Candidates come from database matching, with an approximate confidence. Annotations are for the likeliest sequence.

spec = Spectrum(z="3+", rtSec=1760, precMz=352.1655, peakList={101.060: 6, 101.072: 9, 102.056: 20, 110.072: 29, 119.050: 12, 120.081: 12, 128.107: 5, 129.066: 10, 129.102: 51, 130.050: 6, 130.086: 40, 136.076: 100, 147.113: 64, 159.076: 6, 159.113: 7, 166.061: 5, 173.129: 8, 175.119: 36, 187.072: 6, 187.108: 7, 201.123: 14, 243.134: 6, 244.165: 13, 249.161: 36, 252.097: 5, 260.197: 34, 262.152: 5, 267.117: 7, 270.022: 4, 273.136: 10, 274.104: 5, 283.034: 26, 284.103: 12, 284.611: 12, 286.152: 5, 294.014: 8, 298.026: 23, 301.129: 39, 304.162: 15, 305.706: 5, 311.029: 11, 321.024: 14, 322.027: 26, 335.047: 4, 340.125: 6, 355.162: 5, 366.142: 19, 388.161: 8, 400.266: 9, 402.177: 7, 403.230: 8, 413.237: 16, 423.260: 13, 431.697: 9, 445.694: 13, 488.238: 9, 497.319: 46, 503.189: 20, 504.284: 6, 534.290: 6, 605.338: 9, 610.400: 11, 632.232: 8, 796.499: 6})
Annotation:
147.113	y1
260.197	y2
423.260	y3
301.129	b2
388.161	b3
503.189	b4
252.097	b4++
632.232	b5
129.102	y1-H2O
130.086	y1-NH3
534.290	y4-H2O
273.136	a2
340.125	HSD internal
102.056	immonium E
110.072	immonium H
136.076	immonium Y
Rank 1: YHSDEYIK [confident]
Mods: none; Molecular formula: C48H67N11O16; Precursor error: -1.9 ppm; Bonds covered: 6 of 7; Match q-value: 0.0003; Species: Mus musculus; Precursor neutral mass: 1053.475 Da

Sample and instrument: This one is from Mus musculus. Enzyme used for proteolysis: trypsin. For these measurements the instrument was Q Exactive and fragmentation was done by HCD.